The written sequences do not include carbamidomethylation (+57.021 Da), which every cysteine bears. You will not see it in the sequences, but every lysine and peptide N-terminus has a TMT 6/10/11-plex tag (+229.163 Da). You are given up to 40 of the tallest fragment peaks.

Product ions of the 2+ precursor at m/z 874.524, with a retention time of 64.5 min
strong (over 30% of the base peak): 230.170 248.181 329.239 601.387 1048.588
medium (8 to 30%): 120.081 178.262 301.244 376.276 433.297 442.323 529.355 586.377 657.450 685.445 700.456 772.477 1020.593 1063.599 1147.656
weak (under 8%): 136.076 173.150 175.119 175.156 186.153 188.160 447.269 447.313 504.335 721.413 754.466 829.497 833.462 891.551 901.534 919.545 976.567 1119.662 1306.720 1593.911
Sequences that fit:
1. VLSGVSFEVPAGK	99%
PTMs: only the fixed ones; Calculated monoisotopic mass: 1747.0286 Da; Cleavages seen: 12 of 12; Measured neutral mass: 1747.033 Da; Residues whose order the peaks leave open: none
Assigned peaks:
376.276 y1
433.297 y2
504.335 y3
601.387 y4
700.456 y5
829.497 y6
976.567 y7
1063.599 y8
1306.720 y11
329.239 b1
442.323 b2
529.355 b3
586.377 b4
685.445 b5
772.477 b6
919.545 b7
1048.588 b8
1147.656 b9
754.466 b6-H2O
901.534 b7-H2O
301.244 a1
657.450 a5
891.551 a7
1020.593 a8
1119.662 a9
120.081 immonium F
230.170 whole tag

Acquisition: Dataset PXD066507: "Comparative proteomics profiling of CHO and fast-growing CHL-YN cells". The biological material was derived from Cricetulus griseus. Sample details: tmt channels: CHO-K1-IgG cells, CHL-YN-IgG cells, lung tissue (triplicates); fraction: 24. Proteolysis: trypsin. MS instrument: Orbitrap Fusion Lumos | fragmentation: HCD.